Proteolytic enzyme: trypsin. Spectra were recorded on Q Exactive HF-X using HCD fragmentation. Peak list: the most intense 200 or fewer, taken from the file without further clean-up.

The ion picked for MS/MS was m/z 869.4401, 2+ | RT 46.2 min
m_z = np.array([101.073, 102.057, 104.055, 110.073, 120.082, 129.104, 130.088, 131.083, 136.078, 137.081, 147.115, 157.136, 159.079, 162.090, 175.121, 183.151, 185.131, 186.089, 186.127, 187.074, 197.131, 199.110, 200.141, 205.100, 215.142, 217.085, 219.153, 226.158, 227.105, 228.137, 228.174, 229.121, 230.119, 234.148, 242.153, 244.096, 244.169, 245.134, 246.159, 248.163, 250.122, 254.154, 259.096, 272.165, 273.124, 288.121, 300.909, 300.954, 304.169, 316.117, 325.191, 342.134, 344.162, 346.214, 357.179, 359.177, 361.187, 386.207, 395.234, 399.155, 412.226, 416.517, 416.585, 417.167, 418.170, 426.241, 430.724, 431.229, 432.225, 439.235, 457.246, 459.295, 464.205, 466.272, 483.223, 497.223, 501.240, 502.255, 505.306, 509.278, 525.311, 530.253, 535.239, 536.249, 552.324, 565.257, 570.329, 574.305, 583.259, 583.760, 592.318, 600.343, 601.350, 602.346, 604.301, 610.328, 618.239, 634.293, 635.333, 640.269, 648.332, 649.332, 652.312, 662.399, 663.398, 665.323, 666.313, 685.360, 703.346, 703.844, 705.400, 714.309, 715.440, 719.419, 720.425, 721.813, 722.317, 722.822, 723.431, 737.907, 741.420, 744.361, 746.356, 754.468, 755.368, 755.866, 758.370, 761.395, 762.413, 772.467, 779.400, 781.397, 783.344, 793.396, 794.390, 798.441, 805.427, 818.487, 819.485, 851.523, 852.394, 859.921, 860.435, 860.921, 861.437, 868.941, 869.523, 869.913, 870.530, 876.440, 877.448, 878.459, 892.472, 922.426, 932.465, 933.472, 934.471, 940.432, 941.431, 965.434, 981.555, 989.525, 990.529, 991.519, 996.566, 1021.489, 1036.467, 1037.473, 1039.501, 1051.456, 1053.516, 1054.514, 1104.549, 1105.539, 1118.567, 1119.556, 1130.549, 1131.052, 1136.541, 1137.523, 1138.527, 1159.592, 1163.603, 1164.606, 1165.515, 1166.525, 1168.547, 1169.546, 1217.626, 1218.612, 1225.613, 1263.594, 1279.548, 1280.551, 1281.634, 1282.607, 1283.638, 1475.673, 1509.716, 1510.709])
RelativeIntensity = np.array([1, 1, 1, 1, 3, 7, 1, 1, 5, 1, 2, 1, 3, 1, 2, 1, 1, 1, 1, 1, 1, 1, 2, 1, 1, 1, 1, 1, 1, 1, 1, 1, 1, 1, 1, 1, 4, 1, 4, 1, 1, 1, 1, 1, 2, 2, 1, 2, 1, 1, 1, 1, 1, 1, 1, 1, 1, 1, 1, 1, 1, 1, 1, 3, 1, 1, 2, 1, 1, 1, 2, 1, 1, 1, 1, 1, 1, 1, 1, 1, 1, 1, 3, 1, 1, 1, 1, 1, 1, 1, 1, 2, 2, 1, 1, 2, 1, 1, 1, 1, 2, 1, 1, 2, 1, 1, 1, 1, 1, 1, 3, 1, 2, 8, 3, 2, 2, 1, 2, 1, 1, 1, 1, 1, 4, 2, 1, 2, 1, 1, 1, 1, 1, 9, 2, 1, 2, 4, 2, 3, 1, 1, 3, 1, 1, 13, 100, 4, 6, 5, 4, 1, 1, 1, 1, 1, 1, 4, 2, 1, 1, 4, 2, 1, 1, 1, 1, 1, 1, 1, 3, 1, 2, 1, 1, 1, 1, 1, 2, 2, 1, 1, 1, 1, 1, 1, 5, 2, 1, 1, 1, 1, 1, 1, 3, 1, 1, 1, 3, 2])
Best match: LASGQIDIM(+15.99)PTYADAR
Confidence in the match: firm, 99%
Molecular formula: C74H120N20O26S
Calculated monoisotopic mass: 1736.8403 Da
Error: +14.6 ppm
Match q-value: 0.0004
Order not shown by the fragments: L1-A2, G4-Q5, P10-Y12
Matched peaks:
101.073 imm(Q)
104.055 imm(M)
136.078 imm(Y)
137.081 imm(Y)+i
157.136 a2
175.121 y1
185.131 b2
244.169 a3
246.159 y2
254.154 b3-H2O
272.165 b3
273.124 int SGQ
344.162 y3-NH3
357.179 int QID
361.187 y3
386.207 int SGQI
432.225 y4
439.235 b5-H2O
457.246 b5
552.324 b6-H2O
570.329 b6
685.360 b7
793.396 y7
798.441 b8
860.435 precursor-H2O²⁺
922.426 y8-H2O
940.432 y8
941.431 y8+i
989.525 y9-CH4SO
990.529 y9-CH4SO+i
1053.516 y9
1054.514 y9+i
1104.549 y10-CH4SO
1168.547 y10
1169.546 y10+i
1217.626 y11-CH4SO
1281.634 y11